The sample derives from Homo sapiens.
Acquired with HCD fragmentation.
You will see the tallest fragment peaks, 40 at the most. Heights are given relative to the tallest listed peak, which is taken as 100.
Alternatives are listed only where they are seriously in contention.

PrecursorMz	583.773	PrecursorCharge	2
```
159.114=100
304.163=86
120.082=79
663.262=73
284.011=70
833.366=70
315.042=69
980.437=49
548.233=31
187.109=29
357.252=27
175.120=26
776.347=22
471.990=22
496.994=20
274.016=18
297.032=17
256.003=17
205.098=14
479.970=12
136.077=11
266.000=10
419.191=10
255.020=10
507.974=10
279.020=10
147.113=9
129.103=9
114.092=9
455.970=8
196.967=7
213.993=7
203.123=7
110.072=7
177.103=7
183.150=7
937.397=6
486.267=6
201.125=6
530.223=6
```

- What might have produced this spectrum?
  SVFGIDEDER - 99%

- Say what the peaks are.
  120.08 is immonium F, 159.11 is a2, 175.12 is y1, 177.10 is internal FG-CO, 187.11 is b2, 205.10 is internal FG, 304.16 is y2, 419.19 is y3, 530.22 is y4-H2O, 548.23 is y4, 663.26 is y5, 776.35 is y6, 833.37 is y7, 980.44 is y8

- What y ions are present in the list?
  y1, y2, y3, y4, y5, y6, y7 and y8.

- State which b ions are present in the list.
  b2.